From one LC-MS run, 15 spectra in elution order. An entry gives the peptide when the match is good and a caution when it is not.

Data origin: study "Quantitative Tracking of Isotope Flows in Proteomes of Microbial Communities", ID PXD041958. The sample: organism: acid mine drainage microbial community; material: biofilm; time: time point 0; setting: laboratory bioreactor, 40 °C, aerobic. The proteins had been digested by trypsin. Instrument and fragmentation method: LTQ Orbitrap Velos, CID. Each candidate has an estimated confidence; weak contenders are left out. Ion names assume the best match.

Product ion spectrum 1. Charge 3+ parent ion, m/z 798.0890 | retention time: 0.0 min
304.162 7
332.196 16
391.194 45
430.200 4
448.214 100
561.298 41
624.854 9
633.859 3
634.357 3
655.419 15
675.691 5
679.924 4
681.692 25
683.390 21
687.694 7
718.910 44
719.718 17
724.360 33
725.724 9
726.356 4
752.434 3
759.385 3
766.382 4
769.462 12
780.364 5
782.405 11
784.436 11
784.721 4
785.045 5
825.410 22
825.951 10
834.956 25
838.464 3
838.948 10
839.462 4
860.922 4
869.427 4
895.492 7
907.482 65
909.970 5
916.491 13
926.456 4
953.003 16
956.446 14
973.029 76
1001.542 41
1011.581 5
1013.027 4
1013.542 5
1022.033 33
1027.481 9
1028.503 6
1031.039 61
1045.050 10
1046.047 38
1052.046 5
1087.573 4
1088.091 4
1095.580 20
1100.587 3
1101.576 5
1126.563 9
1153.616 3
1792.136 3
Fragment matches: 304.162 -> y2 +ER; 391.194 -> y3 +S; 448.214 -> y4 +G; 561.298 -> y5 +L; 724.360 -> y6 +Y; 825.410 -> y7 +T; 956.446 -> y8 +M; 1027.481 -> y9 +A; 1126.563 -> y10 +V; 869.427 -> y16²⁺; 1031.039 -> y19²⁺ +PLL; 687.694 -> y19³⁺; 1087.573 -> y20²⁺ +L; 332.196 -> b3 +AFL; 655.419 -> b6 +PLL; 769.462 -> b7 +N; 1153.616 -> b11; 430.200 -> y4-H2O; 860.922 -> y16-NH3²⁺; 1022.033 -> y19-H2O²⁺; 752.434 -> b7-NH3
Peptide call: AFLPLLNPQ(deam)ASIVAMTYLGSER
P(correct): 95%
PTMs: deamidation on Q9; Calculated monoisotopic mass: 2391.2508 Da; Intensity explained: 44%; Residues the ladder does not order: A1-F2, P4-L6, P8-S11, E21-R22

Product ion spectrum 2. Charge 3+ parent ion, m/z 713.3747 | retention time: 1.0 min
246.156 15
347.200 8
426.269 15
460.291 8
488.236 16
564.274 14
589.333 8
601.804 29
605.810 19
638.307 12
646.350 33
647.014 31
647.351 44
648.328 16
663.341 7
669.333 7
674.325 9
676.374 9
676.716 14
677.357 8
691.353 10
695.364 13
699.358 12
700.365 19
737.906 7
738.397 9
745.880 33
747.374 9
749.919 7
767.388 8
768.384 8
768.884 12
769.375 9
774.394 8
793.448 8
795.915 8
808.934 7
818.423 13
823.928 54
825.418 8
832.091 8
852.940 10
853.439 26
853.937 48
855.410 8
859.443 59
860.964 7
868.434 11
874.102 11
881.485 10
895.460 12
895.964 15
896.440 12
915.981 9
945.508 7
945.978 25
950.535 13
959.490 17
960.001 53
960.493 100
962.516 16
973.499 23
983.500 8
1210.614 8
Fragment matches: 246.156 -> y2 +AR; 347.200 -> y3 +T; 460.291 -> y4 +I; 589.333 -> y5 +E; 646.350 -> y6 +G; 983.500 -> y19²⁺; 700.365 -> y7-NH3; 647.351 -> y6+i
Peptide call: VACESLTTTGLVMLAGEITAR as its M+2 isotope
P(correct): 80%

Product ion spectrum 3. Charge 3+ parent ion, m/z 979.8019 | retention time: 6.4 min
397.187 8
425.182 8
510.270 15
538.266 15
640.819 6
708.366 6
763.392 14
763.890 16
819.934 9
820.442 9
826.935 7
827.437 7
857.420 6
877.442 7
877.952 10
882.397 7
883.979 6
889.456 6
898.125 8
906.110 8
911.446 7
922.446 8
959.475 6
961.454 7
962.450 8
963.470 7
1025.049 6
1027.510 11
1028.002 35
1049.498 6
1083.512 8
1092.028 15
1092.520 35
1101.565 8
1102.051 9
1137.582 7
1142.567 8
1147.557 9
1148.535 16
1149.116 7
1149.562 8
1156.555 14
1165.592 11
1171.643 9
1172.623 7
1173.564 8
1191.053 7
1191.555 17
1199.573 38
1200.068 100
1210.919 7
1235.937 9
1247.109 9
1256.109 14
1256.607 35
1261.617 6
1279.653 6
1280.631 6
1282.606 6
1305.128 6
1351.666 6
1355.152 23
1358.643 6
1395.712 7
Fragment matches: 857.420 -> y16²⁺; 1028.002 -> y19²⁺ +IDL; 1101.565 -> y20²⁺ +F; 1165.592 -> y22²⁺ +GA; 1247.109 -> y23²⁺ +Y; 1355.152 -> y25²⁺ +TD; 882.397 -> b8; 1280.631 -> b12; 1156.555 -> y22-H2O²⁺; 1092.520 -> b10-H2O; 1142.567 -> b22-NH3²⁺
Peptide call: NITDYGAFIDLGGVDGLLHITDMSWGR as its M+1 isotope
P(correct): 30%
Also possible: N(deam)ITDYGAFIDLGGVDGLLHITDMSWGR [10%]
The extra dalton could be deamidation or an isotope peak.

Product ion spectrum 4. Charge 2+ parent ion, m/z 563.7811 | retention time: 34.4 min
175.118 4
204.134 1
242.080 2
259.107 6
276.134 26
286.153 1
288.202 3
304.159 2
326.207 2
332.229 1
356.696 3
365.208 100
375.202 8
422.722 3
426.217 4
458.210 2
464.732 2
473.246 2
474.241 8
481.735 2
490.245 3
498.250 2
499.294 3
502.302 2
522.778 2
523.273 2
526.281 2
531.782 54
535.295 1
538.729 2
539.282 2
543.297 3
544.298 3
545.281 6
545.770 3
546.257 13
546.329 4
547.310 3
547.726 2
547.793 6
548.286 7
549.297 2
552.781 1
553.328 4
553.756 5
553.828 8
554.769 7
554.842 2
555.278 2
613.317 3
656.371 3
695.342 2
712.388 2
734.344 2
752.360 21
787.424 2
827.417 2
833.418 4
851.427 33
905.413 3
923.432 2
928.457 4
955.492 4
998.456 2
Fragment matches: 204.134 -> y2 +GK; 332.229 -> y3 +K; 695.342 -> y6 +Q(deam)SM(ox); 752.360 -> y7 +G; 851.427 -> y8 +V; 426.217 -> y8²⁺; 490.245 -> y9²⁺ +Q; 276.134 -> b2 +FQ; 375.202 -> b3 +V; 923.432 -> b8; 548.286 -> y5-H2O; 734.344 -> y7-H2O; 833.418 -> y8-H2O; 481.735 -> y9-NH3²⁺; 259.107 -> b2-NH3; 905.413 -> b8-H2O; 531.782 -> p-CH4SO²⁺
Peptide call: FQVGQ(deam)SM(ox)KGK
P(correct): 99%
PTMs: deamidation on Q5 and oxidation on M7; Calculated monoisotopic mass: 1125.5488 Da; Intensity explained: 42%; Residues the ladder does not order: Q5-M7, G9-K10

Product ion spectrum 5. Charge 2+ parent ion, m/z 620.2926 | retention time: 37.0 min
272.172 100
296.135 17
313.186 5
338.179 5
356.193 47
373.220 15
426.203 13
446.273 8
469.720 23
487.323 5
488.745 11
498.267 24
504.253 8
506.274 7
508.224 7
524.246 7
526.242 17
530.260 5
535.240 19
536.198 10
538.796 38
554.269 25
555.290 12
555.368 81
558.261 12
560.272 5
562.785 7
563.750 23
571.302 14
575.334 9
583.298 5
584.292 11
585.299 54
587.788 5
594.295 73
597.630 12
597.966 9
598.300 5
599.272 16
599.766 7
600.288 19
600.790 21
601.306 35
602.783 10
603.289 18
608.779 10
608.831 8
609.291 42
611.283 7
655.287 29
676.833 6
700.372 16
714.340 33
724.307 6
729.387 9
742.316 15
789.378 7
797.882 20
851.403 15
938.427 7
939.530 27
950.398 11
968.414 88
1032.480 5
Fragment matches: 272.172 -> y2 +PR; 498.267 -> y4 +PE; 585.299 -> y5 +S; 714.340 -> y6 +Q(deam); 851.403 -> y7 +H; 426.203 -> y7²⁺; 938.427 -> y8 +S; 469.720 -> y8²⁺; 535.240 -> y9²⁺ +M; 563.750 -> y10²⁺ +G; 526.242 -> b5; 655.287 -> b6 +Q(deam); 742.316 -> b7 +S; 968.414 -> b9 +PE; 724.307 -> b7-H2O; 950.398 -> b9-H2O; 611.283 -> p-H2O²⁺
Peptide call: IGMSHQ(deam)SPEPR
P(correct): 99%
PTMs: deamidation on Q6; Calculated monoisotopic mass: 1238.5714 Da; Intensity explained: 39%; Residues the ladder does not order: P8-E9, P10-R11

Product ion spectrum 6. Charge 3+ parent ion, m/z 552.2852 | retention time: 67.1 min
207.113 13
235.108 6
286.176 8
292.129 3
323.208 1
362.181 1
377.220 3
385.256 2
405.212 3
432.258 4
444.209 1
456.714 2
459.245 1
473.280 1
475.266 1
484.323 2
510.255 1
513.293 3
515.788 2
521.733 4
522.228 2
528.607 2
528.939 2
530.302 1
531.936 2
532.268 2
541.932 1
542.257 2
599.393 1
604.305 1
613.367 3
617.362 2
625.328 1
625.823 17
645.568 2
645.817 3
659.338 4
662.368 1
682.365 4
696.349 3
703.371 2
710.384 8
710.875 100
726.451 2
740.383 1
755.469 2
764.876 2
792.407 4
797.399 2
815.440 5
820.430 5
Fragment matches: 625.823 -> y10²⁺; 682.365 -> y11²⁺ +L; 710.875 -> y12²⁺ +G; 792.407 -> y13²⁺ +Y; 528.607 -> y13³⁺; 235.108 -> b2 +AY; 292.129 -> b3 +G; 405.212 -> b4 +L; 207.113 -> a2; 377.220 -> a4; 528.939 -> y13³⁺+i
Peptide call: AYGLYIEEAN(deam)INKR
P(correct): 30%
Also possible: AYGLYIEEANIN(deam)KR [30%]
These differ only in where the modification sits.

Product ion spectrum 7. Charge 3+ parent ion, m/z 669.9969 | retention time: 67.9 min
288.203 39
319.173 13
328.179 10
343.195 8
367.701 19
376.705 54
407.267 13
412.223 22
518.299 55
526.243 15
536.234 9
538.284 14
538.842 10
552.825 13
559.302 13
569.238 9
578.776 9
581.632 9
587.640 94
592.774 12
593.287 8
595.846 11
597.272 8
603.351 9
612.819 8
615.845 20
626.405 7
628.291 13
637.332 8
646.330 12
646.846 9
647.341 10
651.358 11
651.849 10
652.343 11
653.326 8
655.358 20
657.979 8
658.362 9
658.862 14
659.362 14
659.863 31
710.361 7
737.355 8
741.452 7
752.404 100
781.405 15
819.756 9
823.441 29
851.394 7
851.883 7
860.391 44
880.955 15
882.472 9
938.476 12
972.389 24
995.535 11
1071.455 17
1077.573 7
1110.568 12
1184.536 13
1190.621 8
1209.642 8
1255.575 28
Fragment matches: 288.203 -> y2 +LR; 518.299 -> y4 +TE; 655.358 -> y5 +H; 328.179 -> y5²⁺; 752.404 -> y6 +P; 376.705 -> y6²⁺; 823.441 -> y7 +A; 412.223 -> y7²⁺; 880.955 -> y15²⁺; 587.640 -> y15³⁺; 938.476 -> y16²⁺ +D; 972.389 -> b8; 1071.455 -> b9 +V; 536.234 -> b9²⁺; 1184.536 -> b10 +I; 592.774 -> b10²⁺; 1255.575 -> b11 +A; 628.291 -> b11²⁺; 860.391 -> b15²⁺; 319.173 -> y5-H2O²⁺; 367.701 -> y6-H2O²⁺; 851.394 -> b15-H2O²⁺; 851.883 -> b15-NH3²⁺
Peptide call: MDSGFRYN(deam)VIAPHTELR as its M+1 isotope
P(correct): 50%

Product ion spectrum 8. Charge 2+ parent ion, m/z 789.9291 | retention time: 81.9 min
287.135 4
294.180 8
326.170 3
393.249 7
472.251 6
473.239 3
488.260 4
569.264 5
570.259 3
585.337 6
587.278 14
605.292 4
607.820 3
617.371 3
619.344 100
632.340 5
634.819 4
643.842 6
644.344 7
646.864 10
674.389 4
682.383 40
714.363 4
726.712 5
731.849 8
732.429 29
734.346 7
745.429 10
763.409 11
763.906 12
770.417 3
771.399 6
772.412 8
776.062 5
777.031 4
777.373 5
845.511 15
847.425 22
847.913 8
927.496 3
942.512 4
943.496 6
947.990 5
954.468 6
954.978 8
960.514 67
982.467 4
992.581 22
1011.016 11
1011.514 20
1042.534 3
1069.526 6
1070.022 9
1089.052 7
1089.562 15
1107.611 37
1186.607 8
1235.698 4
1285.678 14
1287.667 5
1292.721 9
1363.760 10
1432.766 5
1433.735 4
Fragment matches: 294.180 -> y2 +FK; 393.249 -> y3 +V; 619.344 -> y5 +PQ(deam); 732.429 -> y6 +L; 845.511 -> y7 +L; 992.581 -> y8 +F; 1107.611 -> y9 +D; 1235.698 -> y10 +K; 1292.721 -> y11 +G; 646.864 -> y11²⁺; 1363.760 -> y12 +A; 682.383 -> y12²⁺; 287.135 -> b3 +SQA; 472.251 -> b5 +GK; 587.278 -> b6 +D; 734.346 -> b7 +F; 847.425 -> b8 +L; 960.514 -> b9 +L; 1186.607 -> b11 +PQ(deam); 1285.678 -> b12 +V; 569.264 -> b6-H2O; 942.512 -> b9-H2O; 943.496 -> b9-NH3; 326.170 -> int. PQ(deam)V; 473.239 -> int. PQ(deam)VF
Peptide call: SQAGKDFLLPQ(deam)VFK
P(correct): 98%
PTMs: deamidation on Q11; Calculated monoisotopic mass: 1577.8453 Da; Intensity explained: 64%; Residues the ladder does not order: S1-Q2, P10-Q11, F13-K14

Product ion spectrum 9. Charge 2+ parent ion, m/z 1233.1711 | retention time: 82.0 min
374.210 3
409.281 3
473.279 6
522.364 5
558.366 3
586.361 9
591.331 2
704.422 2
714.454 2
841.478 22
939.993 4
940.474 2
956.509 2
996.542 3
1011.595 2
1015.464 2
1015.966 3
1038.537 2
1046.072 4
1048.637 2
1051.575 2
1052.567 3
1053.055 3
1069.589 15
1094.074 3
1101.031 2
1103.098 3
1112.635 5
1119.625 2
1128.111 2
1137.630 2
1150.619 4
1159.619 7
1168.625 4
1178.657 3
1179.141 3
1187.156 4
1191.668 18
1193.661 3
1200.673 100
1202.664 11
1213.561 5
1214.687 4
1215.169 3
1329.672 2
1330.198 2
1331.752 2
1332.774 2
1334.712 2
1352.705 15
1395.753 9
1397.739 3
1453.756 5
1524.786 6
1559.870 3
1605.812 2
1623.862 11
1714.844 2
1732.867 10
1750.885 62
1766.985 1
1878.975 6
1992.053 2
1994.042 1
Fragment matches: 591.331 -> y5; 704.422 -> y6 +L; 841.478 -> y7 +H; 956.509 -> y8 +D; 1069.589 -> y9 +L; 1352.705 -> y12 +PAD; 1453.756 -> y13 +T; 1524.786 -> y14 +A; 1750.885 -> y16 +PE; 1878.975 -> y17 +K; 939.993 -> y17²⁺; 1992.053 -> y18 +L; 996.542 -> y18²⁺; 1046.072 -> y19²⁺ +V; 374.210 -> b3 +M(ox)II; 473.279 -> b4 +V; 586.361 -> b5 +L; 714.454 -> b6 +K; 1011.595 -> b9 +PEA; 1112.635 -> b10 +T; 1395.753 -> b13 +PAD; 1623.862 -> b15 +LD; 1052.567 -> b19²⁺; 1159.619 -> b21²⁺ +TL; 1051.575 -> y9-H2O; 1334.712 -> y12-H2O; 1732.867 -> y16-H2O; 409.281 -> b4-CH4SO; 522.364 -> b5-CH4SO; 1048.637 -> b10-CH4SO; 1191.668 -> b11-H2O; 1331.752 -> b13-CH4SO; 1559.870 -> b15-CH4SO; 1094.074 -> b20-H2O²⁺; 1150.619 -> b21-H2O²⁺; 558.366 -> a5; 1200.673 -> p-CH4SO²⁺
Peptide call: M(ox)IIVLKPEATPADLDHLTETLK as its M+1 isotope
P(correct): 99%
PTMs: oxidation on M1; Calculated monoisotopic mass: 2463.3295 Da; Intensity explained: 83%; Residues the ladder does not order: M1-I3, P7-E8, P11-D13, T18-E19, T20-L21

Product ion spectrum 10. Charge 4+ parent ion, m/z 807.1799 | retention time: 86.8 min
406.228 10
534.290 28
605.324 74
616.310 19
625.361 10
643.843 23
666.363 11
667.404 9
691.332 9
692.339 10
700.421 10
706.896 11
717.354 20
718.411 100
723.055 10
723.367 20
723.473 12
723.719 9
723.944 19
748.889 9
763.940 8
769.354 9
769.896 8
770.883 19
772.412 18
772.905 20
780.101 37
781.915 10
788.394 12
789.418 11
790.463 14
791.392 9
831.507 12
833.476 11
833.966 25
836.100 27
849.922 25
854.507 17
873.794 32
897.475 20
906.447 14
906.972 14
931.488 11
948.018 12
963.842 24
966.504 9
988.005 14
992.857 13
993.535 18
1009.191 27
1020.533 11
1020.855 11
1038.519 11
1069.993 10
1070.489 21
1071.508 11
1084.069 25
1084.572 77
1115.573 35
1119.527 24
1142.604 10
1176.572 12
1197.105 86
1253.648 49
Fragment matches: 406.228 -> y4; 534.290 -> y5 +Q; 605.324 -> y6 +A; 718.411 -> y7 +I; 770.883 -> y14²⁺; 849.922 -> y16²⁺ +SA; 988.005 -> y18²⁺ +YL; 1009.191 -> y28³⁺; 781.915 -> y29⁴⁺ +V; 625.361 -> b12²⁺; 706.896 -> b13²⁺ +Y; 1115.573 -> b21²⁺; 1197.105 -> b22²⁺ +Y; 1253.648 -> b23²⁺ +I; 836.100 -> b23³⁺; 873.794 -> b24³⁺ +I; 897.475 -> b25³⁺ +A; 963.842 -> b27³⁺ +QA; 992.857 -> b28³⁺ +S; 1020.533 -> b10-NH3; 833.966 -> b16-NH3²⁺
Peptide call: VVENGIAKPEIVYLSAMDGDKYIIAQASTK as its M+2 isotope
P(correct): 90%
PTMs: none; Calculated monoisotopic mass: 3222.6846 Da; Intensity explained: 49%; Residues the ladder does not order: E3-V12, S15-A16, M17-K21, T29-K30

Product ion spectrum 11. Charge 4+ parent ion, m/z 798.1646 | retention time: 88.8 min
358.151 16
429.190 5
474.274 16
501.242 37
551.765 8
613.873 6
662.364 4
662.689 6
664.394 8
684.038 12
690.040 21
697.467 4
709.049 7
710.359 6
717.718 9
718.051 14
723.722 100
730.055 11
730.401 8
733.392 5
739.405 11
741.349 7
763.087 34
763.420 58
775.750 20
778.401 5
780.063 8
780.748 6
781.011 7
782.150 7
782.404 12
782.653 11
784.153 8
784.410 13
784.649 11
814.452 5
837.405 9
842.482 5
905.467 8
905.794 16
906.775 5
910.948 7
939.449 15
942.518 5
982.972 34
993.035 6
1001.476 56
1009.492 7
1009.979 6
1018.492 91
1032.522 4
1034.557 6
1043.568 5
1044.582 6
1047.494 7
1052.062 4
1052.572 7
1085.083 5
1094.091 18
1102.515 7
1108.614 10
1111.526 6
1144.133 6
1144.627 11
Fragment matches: 474.274 -> y4; 1001.476 -> y8; 501.242 -> y8²⁺; 1102.515 -> y9 +T; 551.765 -> y9²⁺; 814.452 -> b7; 842.482 -> b15²⁺; 942.518 -> b17²⁺ +AE; 993.035 -> b18²⁺ +T; 662.364 -> b18³⁺; 1043.568 -> b19²⁺ +T; 1094.091 -> b20²⁺ +T; 905.467 -> b24³⁺; 1034.557 -> b19-H2O²⁺; 1085.083 -> b20-H2O²⁺; 905.794 -> b24³⁺+i
Peptide call: TLSQIRDFKPGEVLVAETTTPDWEPVMK as its M+2 isotope
P(correct): 90%
PTMs: none; Calculated monoisotopic mass: 3186.6271 Da; Intensity explained: 23%; Residues the ladder does not order: T1-D7, F8-V15, A16-E17, P21-E24, P25-K28

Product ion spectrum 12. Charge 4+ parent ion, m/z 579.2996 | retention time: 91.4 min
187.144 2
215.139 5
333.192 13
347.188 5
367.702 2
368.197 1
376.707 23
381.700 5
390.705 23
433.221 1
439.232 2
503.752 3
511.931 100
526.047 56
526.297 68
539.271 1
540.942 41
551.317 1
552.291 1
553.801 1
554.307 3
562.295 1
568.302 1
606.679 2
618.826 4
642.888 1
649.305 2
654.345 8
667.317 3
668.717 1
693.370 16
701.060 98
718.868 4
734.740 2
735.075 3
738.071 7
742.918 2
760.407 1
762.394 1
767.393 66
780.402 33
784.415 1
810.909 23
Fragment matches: 554.307 -> y10²⁺; 618.826 -> y11²⁺ +Q(deam); 654.345 -> y12²⁺ +A; 718.868 -> y13²⁺ +E; 767.393 -> y14²⁺ +P; 511.931 -> y14³⁺; 810.909 -> y15²⁺ +S; 540.942 -> y15³⁺; 433.221 -> b3 +FRE; 693.370 -> b5 +FI; 347.188 -> b5²⁺; 780.402 -> b6 +S; 390.705 -> b6²⁺; 439.232 -> b7²⁺ +P; 503.752 -> b8²⁺ +E; 539.271 -> b9²⁺ +A; 762.394 -> b6-H2O; 381.700 -> b6-H2O²⁺
Peptide call: FREFISPEAQ(deam)SFLDGLAEKK as its M+1 isotope
P(correct): 90%
PTMs: deamidation on Q10; Calculated monoisotopic mass: 2312.1689 Da; Intensity explained: 53%; Residues the ladder does not order: F1-E3, F4-I5, S11-K20

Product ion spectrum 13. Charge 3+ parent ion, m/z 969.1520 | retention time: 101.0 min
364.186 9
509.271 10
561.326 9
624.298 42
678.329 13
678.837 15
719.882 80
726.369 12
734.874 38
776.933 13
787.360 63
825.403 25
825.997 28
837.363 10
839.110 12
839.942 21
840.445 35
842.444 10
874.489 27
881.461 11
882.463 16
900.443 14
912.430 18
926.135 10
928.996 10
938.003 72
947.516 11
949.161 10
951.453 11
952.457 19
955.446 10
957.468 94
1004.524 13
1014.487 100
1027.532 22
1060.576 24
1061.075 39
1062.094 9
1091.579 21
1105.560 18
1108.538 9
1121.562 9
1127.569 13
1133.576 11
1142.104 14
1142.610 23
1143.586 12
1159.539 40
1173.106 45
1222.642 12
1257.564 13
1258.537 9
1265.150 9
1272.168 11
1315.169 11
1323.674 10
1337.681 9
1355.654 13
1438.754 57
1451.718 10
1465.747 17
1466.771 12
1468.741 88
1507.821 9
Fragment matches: 561.326 -> y5; 1465.747 -> y13; 839.942 -> y15²⁺ +GR; 1027.532 -> y18²⁺ +DFI; 1091.579 -> y19²⁺ +K; 1173.106 -> y20²⁺ +Y; 1222.642 -> y21²⁺ +V; 839.110 -> y22³⁺ +A; 1315.169 -> b23²⁺; 840.445 -> y15²⁺+i
Peptide call: EMEAVYKDFIGRPSPLYFAEALTEK as its M+1 isotope
P(correct): 90%
PTMs: none; Calculated monoisotopic mass: 2903.4415 Da; Intensity explained: 14%; Residues the ladder does not order: E1-E3, D8-I10, G11-R12, P13-E20, A21-T23, E24-K25

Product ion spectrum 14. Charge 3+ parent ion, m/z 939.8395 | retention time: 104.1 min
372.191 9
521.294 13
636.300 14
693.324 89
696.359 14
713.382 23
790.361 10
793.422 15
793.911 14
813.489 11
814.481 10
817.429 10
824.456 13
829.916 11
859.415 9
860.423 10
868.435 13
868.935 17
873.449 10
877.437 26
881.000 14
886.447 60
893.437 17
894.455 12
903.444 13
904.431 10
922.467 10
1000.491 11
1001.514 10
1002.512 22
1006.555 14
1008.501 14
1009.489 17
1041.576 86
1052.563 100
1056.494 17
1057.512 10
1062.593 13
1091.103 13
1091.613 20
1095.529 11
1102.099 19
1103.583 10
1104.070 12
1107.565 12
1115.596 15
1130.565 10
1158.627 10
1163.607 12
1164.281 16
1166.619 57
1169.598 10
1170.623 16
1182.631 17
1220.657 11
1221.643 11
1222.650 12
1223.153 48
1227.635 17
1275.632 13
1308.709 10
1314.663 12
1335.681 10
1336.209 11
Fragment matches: 636.300 -> y6; 693.324 -> y7 +G; 893.437 -> y9 +SI; 1056.494 -> y10 +Y; 1169.598 -> y11 +I; 1052.563 -> y20²⁺; 1102.099 -> y21²⁺ +V; 1166.619 -> y22²⁺ +E; 1223.153 -> y23²⁺ +I; 372.191 -> b4; 713.382 -> b7 +IEV; 824.456 -> b16²⁺; 881.000 -> b17²⁺ +I; 1062.593 -> b20²⁺ +YSI; 1091.103 -> b21²⁺ +G; 1221.643 -> b24²⁺ +GGM(ox); 1335.681 -> b26²⁺ +VE; 696.359 -> b7-NH3; 793.422 -> b8-NH3; 1091.613 -> b21²⁺+i
Peptide call: NSGLIEVPAGTPLREIIYSIGGGM(ox)VEK as its M+1 isotope
P(correct): 90%
PTMs: oxidation on M24; Calculated monoisotopic mass: 2815.4790 Da; Intensity explained: 44%; Residues the ladder does not order: N1-L4, P8-I16, S19-I20, G22-M24, V25-E26

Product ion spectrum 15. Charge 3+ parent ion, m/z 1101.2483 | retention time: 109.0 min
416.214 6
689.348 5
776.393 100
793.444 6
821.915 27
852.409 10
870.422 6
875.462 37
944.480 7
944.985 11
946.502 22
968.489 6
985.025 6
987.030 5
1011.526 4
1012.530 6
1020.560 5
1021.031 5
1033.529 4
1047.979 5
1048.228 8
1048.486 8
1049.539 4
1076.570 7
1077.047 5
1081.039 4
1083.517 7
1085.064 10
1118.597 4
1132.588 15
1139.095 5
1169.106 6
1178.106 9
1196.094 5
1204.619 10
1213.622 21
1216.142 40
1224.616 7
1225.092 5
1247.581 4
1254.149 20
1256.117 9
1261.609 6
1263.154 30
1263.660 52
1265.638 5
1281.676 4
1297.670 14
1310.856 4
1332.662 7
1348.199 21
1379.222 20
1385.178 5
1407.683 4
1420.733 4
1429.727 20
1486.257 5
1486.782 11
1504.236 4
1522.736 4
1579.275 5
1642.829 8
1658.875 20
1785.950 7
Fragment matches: 776.393 -> y6; 875.462 -> y7 +V; 946.502 -> y8 +A; 1132.588 -> y9 +W; 1261.609 -> y10 +Q(deam); 1332.662 -> y11 +A; 1642.829 -> y14 +PNV; 821.915 -> y14²⁺; 1216.142 -> y22²⁺; 1297.670 -> y23²⁺ +Y; 1348.199 -> y24²⁺ +T; 1429.727 -> y25²⁺ +Y; 1486.257 -> y26²⁺ +L; 870.422 -> b7; 1658.875 -> b15; 985.025 -> b18²⁺ +PNV; 1085.064 -> b20²⁺ +AQ(deam); 1178.106 -> b21²⁺ +W; 1213.622 -> b22²⁺ +A; 1263.154 -> b23²⁺ +V; 1420.733 -> y25-H2O²⁺; 689.348 -> b6-H2O; 852.409 -> b7-H2O; 1011.526 -> b19-H2O²⁺; 1169.106 -> b21-H2O²⁺; 1204.619 -> b22-H2O²⁺; 1254.149 -> b23-H2O²⁺; 1263.660 -> b23²⁺+i
Peptide call: SEILYTYPVGALHTIPNVAQ(deam)WAVPVFEER as its M+1 isotope
P(correct): 90%
PTMs: deamidation on Q20; Calculated monoisotopic mass: 3299.6867 Da; Intensity explained: 71%; Residues the ladder does not order: S1-I3, P8-I15, P16-V18, P24-R29